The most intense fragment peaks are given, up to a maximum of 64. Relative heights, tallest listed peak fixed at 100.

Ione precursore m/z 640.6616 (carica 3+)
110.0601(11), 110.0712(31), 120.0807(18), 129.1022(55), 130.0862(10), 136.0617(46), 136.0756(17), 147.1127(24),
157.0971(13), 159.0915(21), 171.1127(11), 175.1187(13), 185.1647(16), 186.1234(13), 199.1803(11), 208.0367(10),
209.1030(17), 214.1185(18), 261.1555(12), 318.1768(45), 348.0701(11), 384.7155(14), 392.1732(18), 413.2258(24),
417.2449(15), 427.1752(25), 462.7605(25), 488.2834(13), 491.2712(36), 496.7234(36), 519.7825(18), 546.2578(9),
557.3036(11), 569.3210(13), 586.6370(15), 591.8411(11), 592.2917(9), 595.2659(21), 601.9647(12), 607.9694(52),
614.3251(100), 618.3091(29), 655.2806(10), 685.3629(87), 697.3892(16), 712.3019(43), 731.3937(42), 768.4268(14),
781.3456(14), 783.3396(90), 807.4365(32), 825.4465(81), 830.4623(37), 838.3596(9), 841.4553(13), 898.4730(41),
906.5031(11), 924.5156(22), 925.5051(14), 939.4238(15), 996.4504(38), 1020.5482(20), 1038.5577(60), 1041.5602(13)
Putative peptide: TPIGSIAGAGVGGVAGS[Phospho]AVGGGK
Confidence: confident, 98%
Chemical formula: C78H135N24O30P | Precursor mass error: +6.0 ppm | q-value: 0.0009 | Protein's organism: Pseudomonas aeruginosa | Order taken from the database: T1-G8
Marked peaks: [(147.1127, "y1"), (261.1555, "y3"), (318.1768, "y4"), (417.2449, "y5"), (488.2834, "y6"), (655.2806, "y7"), (712.3019, "y8"), (783.3396, "y9"), (392.1732, "y9^2+"), (939.4238, "y11"), (996.4504, "y12"), (697.3892, "b8"), (768.4268, "b9"), (825.4465, "b10"), (924.5156, "b11"), (1038.5577, "b13"), (129.1022, "y1-H2O"), (130.0862, "y1-NH3"), (186.1234, "y2-H2O"), (557.3036, "y7-H3PO4"), (614.3251, "y8-H3PO4"), (685.3629, "y9-H3PO4"), (841.4553, "y11-H3PO4"), (898.4730, "y12-H3PO4"), (807.4365, "b10-H2O"), (906.5031, "b11-H2O"), (1020.5482, "b13-H2O"), (171.1127, "a2"), (157.0971, "internal GV"), (214.1185, "internal GVG")]

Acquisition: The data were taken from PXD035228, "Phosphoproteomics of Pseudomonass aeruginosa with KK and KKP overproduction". The specimen is from Pseudomonas aeruginosa PAO1. Sample conditions: strain: PAO1; genotype: overexpression of pfkA-pfkB-pfpC (KKP) from pHERD20T; treatment: L-arabinose induction; medium: LB with ampicillin. The protease here was trypsin. Instrument used: Q Exactive HF. Fragmentation used: HCD.